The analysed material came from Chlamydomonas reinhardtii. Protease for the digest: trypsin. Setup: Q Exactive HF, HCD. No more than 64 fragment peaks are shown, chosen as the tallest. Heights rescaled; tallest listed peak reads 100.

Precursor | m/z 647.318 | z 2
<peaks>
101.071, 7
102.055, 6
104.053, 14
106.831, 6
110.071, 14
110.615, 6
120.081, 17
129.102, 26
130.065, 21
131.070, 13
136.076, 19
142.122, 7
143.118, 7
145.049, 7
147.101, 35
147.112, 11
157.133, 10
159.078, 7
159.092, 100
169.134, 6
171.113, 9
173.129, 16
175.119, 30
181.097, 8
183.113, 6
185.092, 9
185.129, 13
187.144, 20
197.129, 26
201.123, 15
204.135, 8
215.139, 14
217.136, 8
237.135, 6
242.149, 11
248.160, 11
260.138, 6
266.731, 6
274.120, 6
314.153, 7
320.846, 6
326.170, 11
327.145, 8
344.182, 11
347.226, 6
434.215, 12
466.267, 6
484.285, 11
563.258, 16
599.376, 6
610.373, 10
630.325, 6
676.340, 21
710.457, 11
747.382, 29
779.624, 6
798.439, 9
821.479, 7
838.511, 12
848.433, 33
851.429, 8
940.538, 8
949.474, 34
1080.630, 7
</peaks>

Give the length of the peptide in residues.
11 residues long.

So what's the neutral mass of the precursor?
By the relation M = (m/z − 1.00728) × 2, M is 1292.621 Da.

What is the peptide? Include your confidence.
ASWTTALEVC[Carbamidomethyl]R, probability 99%

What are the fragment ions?
102.055 = Imm-E; 159.078 = b2; 159.092 = Imm-W; 175.119 = y1; 327.145 = b3-H2O; 434.215 = y3; 563.258 = y4; 676.340 = y5; 747.382 = y6; 848.433 = y7; 949.474 = y8

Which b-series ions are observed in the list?
b2.

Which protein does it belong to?
C-type lectin domain-containing protein (CHLRE_06g255200v5, A0A2K3DMC4), residues 68 to 78.

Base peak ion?
m/z 159.092 is Imm-W: the immonium ion of tryptophan.

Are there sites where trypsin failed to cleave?
Missed cleavages: none.